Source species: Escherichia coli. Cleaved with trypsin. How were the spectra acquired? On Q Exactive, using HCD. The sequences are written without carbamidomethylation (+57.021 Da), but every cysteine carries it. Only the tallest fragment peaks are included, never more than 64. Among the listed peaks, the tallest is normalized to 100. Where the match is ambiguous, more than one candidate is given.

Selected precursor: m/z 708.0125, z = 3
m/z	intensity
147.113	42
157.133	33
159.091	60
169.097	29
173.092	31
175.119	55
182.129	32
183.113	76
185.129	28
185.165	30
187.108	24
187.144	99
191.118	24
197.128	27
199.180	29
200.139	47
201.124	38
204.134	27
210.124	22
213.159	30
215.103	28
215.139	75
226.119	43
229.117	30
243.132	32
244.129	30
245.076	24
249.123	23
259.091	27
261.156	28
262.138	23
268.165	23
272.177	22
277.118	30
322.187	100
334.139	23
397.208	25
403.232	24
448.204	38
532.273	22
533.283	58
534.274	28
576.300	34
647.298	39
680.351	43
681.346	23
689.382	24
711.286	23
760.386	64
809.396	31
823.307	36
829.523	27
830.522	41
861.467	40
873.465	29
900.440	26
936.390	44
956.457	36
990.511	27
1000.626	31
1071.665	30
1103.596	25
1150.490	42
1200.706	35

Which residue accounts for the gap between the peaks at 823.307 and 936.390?
The peaks are 113.083 apart, matching leucine or isoleucine (L/I) with residue mass 113.084.

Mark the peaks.
147.113	y1
226.119	b2-18
244.129	b2
261.156	y2
403.232	y4
532.273	y5
647.298	y6
760.386	y7
809.396	y15-17^2+
823.307	b7
873.465	y8
936.390	b8
1150.490	b10

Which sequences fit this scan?
KDEDGN(+0.98)YLVDVILDEAANK
Match confidence: high, 85%
Lower-ranked matches: anything else (very low, 15%)